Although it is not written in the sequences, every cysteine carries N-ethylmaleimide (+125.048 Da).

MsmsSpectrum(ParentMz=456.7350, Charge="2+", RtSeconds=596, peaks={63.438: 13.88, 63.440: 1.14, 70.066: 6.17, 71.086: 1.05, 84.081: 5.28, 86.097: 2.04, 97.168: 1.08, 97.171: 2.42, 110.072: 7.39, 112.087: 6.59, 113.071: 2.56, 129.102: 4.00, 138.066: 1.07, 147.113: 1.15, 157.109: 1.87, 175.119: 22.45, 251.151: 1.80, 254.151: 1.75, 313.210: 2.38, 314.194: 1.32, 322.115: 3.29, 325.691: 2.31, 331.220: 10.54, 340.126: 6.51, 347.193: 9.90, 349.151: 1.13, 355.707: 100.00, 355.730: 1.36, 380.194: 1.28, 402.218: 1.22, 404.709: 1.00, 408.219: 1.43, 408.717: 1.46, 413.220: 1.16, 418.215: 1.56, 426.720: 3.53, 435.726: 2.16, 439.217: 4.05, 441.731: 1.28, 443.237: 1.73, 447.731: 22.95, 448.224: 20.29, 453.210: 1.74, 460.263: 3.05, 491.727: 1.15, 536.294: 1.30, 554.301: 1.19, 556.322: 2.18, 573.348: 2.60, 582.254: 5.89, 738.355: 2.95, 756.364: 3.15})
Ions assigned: 86.097: imm. L/I | 110.072: imm. H | 112.087: imm. R-NH3 | 157.109: y1-H2O | 175.119: y1 | 251.151: internal HL | 313.210: y2-H2O | 314.194: y2-NH3 | 322.115: b3-H2O | 331.220: y2 | 340.126: b3 | 347.193: y5-NH3++ | 355.707: y5++ | 380.194: internal HLE | 404.709: y6-NH3++ | 413.220: y6++ | 443.237: y3-NH3 | 447.731: precursor-H2O++ | 448.224: precursor-NH3++ | 453.210: b4 | 460.263: y3 | 536.294: internal HLER | 556.322: y4-NH3 | 573.348: y4 | 582.254: b5 | 738.355: b6
Best hit: SDHLERR, probability 99%
PTMs: none; Chemical formula: C36H61N15O13; Theoretical neutral mass: 911.4573 Da; Precursor mass error: -2.1 ppm; Share of listed intensity explained: 78%; Cleavages seen: 6 of 6; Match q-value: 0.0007; Order not shown by the fragments: none

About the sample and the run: The sample material stems from Drosophila melanogaster. Recorded for this sample: strain: S2R+; material: cells; genotype: control knockdown (lacZ dsRNA). The digestion used trypsin. Instrument: Q Exactive Plus (fragmentation by HCD).